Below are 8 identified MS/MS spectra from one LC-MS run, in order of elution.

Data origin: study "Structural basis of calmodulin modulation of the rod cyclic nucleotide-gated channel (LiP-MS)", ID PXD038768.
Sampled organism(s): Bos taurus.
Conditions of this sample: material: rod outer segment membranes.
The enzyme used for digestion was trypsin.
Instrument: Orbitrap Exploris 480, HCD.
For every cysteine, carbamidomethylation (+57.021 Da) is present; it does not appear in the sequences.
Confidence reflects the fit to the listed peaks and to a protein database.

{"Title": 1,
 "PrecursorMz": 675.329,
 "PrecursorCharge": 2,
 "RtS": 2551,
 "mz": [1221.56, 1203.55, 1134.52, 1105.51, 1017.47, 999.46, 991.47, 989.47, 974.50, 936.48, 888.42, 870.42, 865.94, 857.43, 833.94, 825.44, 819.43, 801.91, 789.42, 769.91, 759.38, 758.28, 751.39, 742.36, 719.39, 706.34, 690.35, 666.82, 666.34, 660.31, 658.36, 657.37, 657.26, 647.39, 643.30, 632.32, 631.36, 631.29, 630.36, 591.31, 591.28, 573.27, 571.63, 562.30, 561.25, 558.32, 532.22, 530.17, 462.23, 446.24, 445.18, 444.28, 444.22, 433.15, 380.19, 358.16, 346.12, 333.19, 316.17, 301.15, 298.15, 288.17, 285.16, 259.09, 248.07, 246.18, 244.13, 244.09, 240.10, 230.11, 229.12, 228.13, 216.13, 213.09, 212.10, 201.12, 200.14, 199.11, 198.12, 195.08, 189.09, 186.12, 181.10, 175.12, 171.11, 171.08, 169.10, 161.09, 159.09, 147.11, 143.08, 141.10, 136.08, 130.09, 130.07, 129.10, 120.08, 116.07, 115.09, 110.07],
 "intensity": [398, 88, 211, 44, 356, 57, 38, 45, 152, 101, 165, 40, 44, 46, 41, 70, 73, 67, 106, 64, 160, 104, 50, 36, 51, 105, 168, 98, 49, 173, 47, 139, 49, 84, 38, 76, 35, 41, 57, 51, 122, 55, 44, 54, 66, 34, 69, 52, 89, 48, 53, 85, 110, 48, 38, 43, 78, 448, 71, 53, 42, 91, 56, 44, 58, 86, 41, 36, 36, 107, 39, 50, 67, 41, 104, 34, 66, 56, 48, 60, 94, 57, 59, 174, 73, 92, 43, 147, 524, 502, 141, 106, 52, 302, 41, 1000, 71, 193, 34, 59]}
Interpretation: KSCGQVVEEWK (99%)
Peaks accounted for: 129.10 = y1-H2O; 159.09 = immonium W; 147.11 = y1; 333.19 = y2; 1221.56 = y10; 1017.47 = b9; 130.09 = y1-NH3; 1134.52 = y9; 660.31 = b6; 690.35 = y5; 888.42 = b8; 759.38 = b7; 974.50 = y8; 591.28 = y4; 444.22 = y3-H2O; 789.42 = y6; 462.23 = y3; 1203.55 = b10; 346.12 = CGQ internal; 632.32 = a6; 316.17 = y2-NH3; 216.13 = b2; 200.14 = QV-CO internal; 561.25 = b5; 248.07 = SC internal; 999.46 = b9-H2O; 199.11 = b2-NH3; 285.16 = GQV internal; 573.27 = y4-H2O; 445.18 = CGQV internal; 228.13 = QV internal; 198.12 = b2-H2O; 433.15 = SCGQ internal; 989.47 = a9; 259.09 = EE internal; 358.16 = b3-H2O; 870.42 = b8-H2O; 229.12 = VE internal; 380.19 = b7++; 742.36 = b7-NH3; 201.12 = VE-CO internal

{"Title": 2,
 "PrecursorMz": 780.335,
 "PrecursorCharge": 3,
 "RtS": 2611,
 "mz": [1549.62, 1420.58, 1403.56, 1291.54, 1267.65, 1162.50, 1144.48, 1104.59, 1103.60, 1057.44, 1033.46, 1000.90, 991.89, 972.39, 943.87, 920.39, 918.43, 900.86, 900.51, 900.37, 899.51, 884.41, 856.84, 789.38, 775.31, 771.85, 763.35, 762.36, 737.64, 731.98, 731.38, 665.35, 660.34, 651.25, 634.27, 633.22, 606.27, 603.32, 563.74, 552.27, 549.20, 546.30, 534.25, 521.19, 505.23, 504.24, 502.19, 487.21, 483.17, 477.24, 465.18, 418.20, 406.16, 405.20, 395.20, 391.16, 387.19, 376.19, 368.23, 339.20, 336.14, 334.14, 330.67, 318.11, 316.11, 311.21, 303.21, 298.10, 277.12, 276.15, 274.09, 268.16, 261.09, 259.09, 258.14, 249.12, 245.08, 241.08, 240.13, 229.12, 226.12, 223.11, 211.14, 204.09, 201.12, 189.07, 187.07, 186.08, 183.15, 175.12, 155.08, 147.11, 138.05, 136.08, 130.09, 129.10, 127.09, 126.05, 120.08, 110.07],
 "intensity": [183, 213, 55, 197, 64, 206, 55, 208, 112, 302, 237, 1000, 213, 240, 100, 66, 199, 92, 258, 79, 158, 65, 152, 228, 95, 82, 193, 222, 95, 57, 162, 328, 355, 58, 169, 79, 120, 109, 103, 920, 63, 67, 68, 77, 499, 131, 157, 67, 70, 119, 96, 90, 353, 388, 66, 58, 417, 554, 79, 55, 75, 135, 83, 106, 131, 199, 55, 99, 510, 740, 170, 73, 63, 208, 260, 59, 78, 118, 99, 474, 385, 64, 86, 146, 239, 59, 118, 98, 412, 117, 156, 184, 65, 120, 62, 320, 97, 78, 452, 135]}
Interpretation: AGPLGGSSYEEEEDEEGGGGERK (99%)
Peaks accounted for: 1000.90 = y19++; 226.12 = b3; 660.34 = y7; 129.10 = y1-H2O; 1057.44 = y20++; 972.39 = y18++; 1033.46 = y10; 789.38 = y8; 991.89 = y19-H2O++; 1420.58 = y13; 1162.50 = y11; 918.43 = y9; 311.21 = a4; 1291.54 = y12; 147.11 = y1; 1549.62 = y14; 856.84 = y15++; 316.11 = EEG internal; 136.08 = immonium Y; 603.32 = y6; 943.87 = y17++; 298.10 = EEG-H2O internal; 737.64 = y21+++; 775.31 = y14++; 330.67 = y7++; 900.37 = y16++; 268.16 = GPL internal; 546.30 = y5; 395.20 = y8++; 130.09 = y1-NH3; 1403.56 = b14-H2O; 1144.48 = y11-H2O; 303.21 = y2; 339.20 = b4

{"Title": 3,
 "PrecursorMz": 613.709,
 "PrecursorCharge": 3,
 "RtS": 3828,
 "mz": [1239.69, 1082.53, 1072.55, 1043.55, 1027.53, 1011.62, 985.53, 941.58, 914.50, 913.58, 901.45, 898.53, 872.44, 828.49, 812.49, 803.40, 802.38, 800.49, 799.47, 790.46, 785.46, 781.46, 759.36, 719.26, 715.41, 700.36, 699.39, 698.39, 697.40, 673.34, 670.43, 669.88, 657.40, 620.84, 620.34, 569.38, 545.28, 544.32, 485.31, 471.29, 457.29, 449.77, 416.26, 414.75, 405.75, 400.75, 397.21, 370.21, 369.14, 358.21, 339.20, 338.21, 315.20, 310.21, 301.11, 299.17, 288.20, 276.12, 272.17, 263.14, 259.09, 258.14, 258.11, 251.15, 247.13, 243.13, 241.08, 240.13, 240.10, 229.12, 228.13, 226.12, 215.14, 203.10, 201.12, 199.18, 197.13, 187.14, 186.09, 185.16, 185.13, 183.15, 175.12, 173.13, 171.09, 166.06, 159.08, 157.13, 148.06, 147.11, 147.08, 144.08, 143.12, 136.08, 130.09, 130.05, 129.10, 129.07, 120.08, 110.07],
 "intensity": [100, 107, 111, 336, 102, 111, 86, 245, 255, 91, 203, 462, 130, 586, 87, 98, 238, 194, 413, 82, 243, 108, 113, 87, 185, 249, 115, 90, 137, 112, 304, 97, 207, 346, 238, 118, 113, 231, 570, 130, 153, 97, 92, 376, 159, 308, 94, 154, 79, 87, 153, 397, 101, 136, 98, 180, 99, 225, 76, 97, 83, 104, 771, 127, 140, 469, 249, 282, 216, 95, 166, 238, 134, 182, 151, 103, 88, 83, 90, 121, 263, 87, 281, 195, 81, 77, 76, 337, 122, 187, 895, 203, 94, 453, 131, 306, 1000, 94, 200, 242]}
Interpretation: KRESLTLIVEGKPQIK (98%)
Peaks accounted for: 129.10 = y1-H2O; 828.49 = b7; 485.31 = y4; 898.53 = y8; 799.47 = y7; 414.75 = b7++; 670.43 = y6; 941.58 = b8; 147.11 = y1; 715.41 = b6; 299.17 = b5-NH3++; 405.75 = b7-H2O++; 339.20 = PQI internal; 697.40 = b6-H2O; 130.09 = y1-NH3; 471.29 = b8++; 1011.62 = y9; 781.46 = y7-H2O; 449.77 = y8++; 913.58 = a8; 698.39 = b6-NH3; 358.21 = b6++; 790.46 = b14++

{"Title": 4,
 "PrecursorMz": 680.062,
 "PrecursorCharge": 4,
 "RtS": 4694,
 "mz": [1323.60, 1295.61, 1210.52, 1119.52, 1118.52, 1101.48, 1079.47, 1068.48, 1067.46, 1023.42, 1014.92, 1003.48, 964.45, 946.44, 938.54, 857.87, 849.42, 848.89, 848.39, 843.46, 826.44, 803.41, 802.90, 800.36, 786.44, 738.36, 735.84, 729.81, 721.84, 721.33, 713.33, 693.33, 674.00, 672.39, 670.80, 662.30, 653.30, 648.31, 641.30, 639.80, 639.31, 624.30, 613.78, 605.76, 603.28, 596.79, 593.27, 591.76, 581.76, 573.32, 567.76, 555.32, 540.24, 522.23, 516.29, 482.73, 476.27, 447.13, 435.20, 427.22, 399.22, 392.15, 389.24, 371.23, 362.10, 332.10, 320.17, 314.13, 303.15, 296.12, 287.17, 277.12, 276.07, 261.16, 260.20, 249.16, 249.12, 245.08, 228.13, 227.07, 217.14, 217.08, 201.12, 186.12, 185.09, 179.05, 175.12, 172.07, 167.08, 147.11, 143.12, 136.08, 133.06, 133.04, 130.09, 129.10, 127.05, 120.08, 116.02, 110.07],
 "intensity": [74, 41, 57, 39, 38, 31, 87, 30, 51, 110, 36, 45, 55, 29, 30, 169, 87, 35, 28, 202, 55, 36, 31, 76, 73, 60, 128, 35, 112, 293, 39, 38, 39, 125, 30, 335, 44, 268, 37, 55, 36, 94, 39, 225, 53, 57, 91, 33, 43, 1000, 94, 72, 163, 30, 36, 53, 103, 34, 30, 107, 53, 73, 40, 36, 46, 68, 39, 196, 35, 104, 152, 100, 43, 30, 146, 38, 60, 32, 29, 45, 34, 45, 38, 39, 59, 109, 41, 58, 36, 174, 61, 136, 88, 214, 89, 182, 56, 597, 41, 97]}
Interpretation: YRDSAQKDDMIFEDCGNVPSELK (99%)
Peaks accounted for: 573.32 = y5; 120.08 = immonium F; 662.30 = b11++; 721.33 = b6; 605.76 = b10++; 133.04 = immonium C(cam); 843.46 = y8; 314.13 = PSE internal; 129.10 = y1-H2O; 147.11 = y1; 857.87 = b14++; 540.24 = b9++; 287.17 = y5++; 260.20 = y2; 136.08 = immonium Y; 735.84 = b12++; 672.39 = y6; 1023.42 = b17++; 427.22 = PSEL internal; 296.12 = PSE-H2O internal; 476.27 = y4; 277.12 = FE internal; 593.27 = b5; 130.09 = y1-NH3; 1079.47 = b9; 849.42 = b7; 800.36 = b13++; 1323.60 = b11; 392.15 = FED internal; 786.44 = y7; 555.32 = y5-H2O; 332.10 = CGN internal; 249.12 = FE-CO internal; 185.09 = PS internal; 172.07 = GN internal; 1210.52 = b10; 964.45 = b8; 482.73 = b8++; 362.10 = DDM internal; 217.08 = SE internal; 227.07 = ED-H2O internal; 1003.48 = y9; 653.30 = b11-H2O++; 276.07 = DC internal; 1295.61 = a11; 389.24 = y3; 320.17 = b2; 1119.52 = y10 isotope; 693.33 = a6; 1118.52 = y10; 1014.92 = b17-NH3++; 167.08 = PS-H2O internal; 371.23 = y3-H2O; 303.15 = b2-NH3; 447.13 = DCGN internal; 245.08 = ED internal; 1101.48 = y10-NH3; 522.23 = b4; 435.20 = b3; 261.16 = IF internal; 946.44 = b8-H2O

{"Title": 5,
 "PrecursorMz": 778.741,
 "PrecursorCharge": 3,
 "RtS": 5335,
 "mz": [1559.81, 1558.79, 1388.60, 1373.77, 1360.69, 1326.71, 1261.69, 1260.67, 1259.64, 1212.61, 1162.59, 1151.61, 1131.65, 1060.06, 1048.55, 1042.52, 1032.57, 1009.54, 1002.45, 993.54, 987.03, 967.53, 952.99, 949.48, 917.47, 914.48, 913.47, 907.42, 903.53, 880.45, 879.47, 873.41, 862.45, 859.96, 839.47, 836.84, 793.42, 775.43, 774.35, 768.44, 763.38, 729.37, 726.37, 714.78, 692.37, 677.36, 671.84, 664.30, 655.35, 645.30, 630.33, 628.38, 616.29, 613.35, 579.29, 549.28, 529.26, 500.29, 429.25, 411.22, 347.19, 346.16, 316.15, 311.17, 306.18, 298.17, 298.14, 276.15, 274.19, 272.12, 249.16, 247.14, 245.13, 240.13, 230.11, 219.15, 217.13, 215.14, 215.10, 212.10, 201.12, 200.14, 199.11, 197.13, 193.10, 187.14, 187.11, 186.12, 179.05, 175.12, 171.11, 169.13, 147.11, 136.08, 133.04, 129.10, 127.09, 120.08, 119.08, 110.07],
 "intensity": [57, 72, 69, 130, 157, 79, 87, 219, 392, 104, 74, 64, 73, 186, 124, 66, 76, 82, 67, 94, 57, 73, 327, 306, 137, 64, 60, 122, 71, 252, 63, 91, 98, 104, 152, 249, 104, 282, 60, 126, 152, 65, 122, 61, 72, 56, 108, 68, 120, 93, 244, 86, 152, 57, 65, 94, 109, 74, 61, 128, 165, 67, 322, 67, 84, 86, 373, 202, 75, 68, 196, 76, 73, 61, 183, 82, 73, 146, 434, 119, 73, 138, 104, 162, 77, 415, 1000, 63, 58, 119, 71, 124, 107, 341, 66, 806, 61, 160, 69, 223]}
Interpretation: RLEQQLAQTDGTLSTLEFQR (90%); alternatively DVTIADCGKIEVEKPFAIAKE via the M+1 peak (5%)
Peaks accounted for (top candidate): 880.45 = y7; 120.08 = immonium F; 839.47 = b7; 768.44 = b6; 655.35 = b5; 175.12 = y1; 793.42 = y6; 862.45 = y7-H2O; 993.54 = y8; 967.53 = b8; 692.37 = y5; 579.29 = y4; 1151.61 = y10; 127.09 = b2-NH3++
Probable second peptide in the scan: VPTPNVSVVDLTCR, 2+, precursor 778.91. Ions: 197.13 = b2; 298.17 = b3; 549.28 = y4; 664.30 = y5; 763.38 = y6; 949.48 = y8; 1048.55 = y9; 1162.59 = y10; 1259.64 = y11; 1360.69 = y12

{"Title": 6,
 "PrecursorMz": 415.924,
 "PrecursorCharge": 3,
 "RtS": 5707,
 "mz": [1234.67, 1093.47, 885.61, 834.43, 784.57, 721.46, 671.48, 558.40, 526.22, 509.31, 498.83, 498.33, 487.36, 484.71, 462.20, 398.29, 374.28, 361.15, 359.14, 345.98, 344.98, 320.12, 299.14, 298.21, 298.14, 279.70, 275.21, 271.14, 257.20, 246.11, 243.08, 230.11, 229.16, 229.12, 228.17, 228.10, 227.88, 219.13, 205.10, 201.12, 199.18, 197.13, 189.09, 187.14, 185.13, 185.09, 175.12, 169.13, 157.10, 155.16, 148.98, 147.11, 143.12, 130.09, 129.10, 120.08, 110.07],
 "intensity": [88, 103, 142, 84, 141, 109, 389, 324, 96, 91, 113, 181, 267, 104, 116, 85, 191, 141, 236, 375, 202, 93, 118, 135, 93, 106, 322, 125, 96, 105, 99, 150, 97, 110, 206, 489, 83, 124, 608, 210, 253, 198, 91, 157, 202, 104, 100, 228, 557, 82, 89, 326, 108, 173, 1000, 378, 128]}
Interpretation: TMQTLLALVKK (99%)
Peaks accounted for: 129.10 = y1-H2O; 205.10 = a2; 671.48 = y6; 147.11 = y1; 558.40 = y5; 275.21 = y2; 487.36 = y4; 374.28 = y3; 498.33 = y9-H2O++; 130.09 = y1-NH3; 885.61 = y8; 361.15 = b3; 784.57 = y7; 298.21 = LLA internal; 462.20 = b4; 498.83 = y9-NH3++; 279.70 = y5++; 257.20 = y2-H2O

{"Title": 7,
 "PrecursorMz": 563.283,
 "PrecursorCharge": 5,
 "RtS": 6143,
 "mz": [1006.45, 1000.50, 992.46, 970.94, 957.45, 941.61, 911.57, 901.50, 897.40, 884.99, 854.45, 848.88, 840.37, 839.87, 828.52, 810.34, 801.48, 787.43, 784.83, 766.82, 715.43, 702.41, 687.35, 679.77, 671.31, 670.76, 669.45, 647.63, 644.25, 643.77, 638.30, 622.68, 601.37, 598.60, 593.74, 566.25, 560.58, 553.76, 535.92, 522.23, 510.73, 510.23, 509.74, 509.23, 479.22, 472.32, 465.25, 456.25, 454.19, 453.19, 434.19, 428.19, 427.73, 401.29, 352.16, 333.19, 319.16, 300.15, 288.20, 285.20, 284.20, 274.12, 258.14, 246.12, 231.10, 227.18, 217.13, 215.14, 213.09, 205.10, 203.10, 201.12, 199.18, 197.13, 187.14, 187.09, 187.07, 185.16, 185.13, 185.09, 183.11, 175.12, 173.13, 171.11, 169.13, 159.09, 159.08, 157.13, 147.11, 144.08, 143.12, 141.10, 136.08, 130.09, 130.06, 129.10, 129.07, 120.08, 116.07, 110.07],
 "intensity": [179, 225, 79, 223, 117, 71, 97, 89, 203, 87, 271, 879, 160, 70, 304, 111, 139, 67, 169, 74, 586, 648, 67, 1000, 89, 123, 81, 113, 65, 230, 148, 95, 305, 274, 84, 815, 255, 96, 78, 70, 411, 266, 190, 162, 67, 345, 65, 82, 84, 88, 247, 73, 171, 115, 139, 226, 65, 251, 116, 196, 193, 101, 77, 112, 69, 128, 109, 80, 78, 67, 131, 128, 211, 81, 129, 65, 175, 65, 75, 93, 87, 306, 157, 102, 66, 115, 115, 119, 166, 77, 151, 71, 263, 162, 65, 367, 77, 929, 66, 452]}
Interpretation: KGYFEDRRPSANCDPFAVTEALIR (90%)
Peaks accounted for: 120.08 = immonium F; 848.88 = b14++; 566.25 = b14+++; 702.41 = y6; 472.32 = y4; 175.12 = y1; 601.37 = y5; 598.60 = b15+++; 136.08 = immonium Y; 970.94 = b16++; 897.40 = b15++; 1006.45 = b17++; 840.37 = b14-NH3++; 801.48 = y7; 288.20 = y2; 401.29 = y3; 647.63 = b16+++; 671.31 = b17+++; 839.87 = b14-H2O++; 687.35 = y12-H2O++

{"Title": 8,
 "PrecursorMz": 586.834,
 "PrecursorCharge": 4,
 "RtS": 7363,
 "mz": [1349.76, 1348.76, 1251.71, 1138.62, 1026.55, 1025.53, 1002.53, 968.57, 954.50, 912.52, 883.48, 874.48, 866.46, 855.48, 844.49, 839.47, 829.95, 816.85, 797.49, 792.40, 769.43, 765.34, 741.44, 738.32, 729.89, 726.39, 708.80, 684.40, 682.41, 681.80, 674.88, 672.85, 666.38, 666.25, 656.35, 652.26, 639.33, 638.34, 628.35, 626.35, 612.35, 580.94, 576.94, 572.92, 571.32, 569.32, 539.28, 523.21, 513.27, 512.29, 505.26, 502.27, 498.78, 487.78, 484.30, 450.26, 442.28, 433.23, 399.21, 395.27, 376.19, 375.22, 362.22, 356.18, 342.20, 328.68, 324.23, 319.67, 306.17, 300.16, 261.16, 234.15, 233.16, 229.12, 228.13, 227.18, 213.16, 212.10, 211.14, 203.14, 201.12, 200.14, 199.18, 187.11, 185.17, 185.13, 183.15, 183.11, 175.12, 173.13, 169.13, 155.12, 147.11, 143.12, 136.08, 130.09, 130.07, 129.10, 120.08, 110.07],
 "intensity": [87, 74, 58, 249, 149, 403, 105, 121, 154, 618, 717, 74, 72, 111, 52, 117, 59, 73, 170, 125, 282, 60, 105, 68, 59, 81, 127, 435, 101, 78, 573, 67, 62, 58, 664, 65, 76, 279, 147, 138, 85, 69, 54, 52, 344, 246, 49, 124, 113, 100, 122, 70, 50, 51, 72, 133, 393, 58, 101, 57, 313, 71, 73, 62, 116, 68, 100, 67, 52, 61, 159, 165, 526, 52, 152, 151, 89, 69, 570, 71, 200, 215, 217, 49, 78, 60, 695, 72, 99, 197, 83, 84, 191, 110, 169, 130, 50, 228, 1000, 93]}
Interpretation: RQGGLGSINIPLLADLNHQISK (99%)
Peaks accounted for: 883.48 = b9; 656.35 = b7; 674.88 = y12++; 1025.53 = y9; 769.43 = b8; 638.34 = b7-H2O; 1138.62 = y10; 569.32 = b6; 129.10 = y1-H2O; 147.11 = y1; 234.15 = y2; 954.50 = y8; 228.13 = GGL internal; 628.35 = a7; 626.35 = y11++; 450.26 = y12+++; 130.09 = y1-NH3; 839.47 = y7; 513.27 = y9++; 855.48 = a9; 741.44 = a8; 399.21 = b4; 324.23 = IPL internal; 512.29 = b5; 110.07 = immonium H; 1349.76 = y12 isotope; 612.35 = y5; 726.39 = y6; 1348.76 = y12; 484.30 = a5; 328.68 = b7++; 319.67 = b7-H2O++; 300.16 = LAD internal; 433.23 = b9-H2O++; 1251.71 = y11; 395.27 = PLLA internal; 498.78 = b10++